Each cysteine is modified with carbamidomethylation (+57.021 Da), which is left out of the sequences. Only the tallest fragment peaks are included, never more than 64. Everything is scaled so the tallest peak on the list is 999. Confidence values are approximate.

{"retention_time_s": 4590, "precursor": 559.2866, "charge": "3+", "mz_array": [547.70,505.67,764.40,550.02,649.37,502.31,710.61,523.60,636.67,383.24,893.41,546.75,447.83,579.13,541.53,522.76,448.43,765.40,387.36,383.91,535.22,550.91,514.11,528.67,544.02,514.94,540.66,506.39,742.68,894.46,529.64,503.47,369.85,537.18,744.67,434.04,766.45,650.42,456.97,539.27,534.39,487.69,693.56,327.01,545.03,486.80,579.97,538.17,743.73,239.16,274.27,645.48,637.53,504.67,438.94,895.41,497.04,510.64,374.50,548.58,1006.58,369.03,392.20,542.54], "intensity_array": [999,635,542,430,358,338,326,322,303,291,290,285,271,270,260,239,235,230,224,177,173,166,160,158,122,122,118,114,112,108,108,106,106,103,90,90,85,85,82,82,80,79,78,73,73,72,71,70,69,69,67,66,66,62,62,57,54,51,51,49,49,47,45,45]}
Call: QKHEFLEDFDLVR
Certainty: almost certain, 99%
Modified residues: none | Theoretical neutral mass: 1674.8366 Da | Precursor mass error: +0.8 ppm | Cleavages seen: 8 of 12 | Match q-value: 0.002 | Precursor neutral mass: 1674.838 Da
Matched peaks: b2-H2O = 239.16, y2 = 274.27, y3 = 387.36, b7²⁺ = 456.97, y4 = 502.31, y4 isotope = 503.47, b8²⁺ = 514.11, b10²⁺ = 645.48, y5 = 649.37, y5 isotope = 650.42, y11²⁺ = 710.61, y6 = 764.40, y6 isotope = 765.40, y7 = 893.41, y8 = 1006.58

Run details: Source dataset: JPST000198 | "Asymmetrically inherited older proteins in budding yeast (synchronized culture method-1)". Taxonomy: Saccharomyces cerevisiae. The sample: material: daughter cells; treatment: alpha-factor synchronization; time: one cell cycle after G1 release; fraction: fraction 6. Proteolysis was carried out with trypsin. The instrument used was LTQ Orbitrap. Fragment m/z values are accurate only to about 0.5.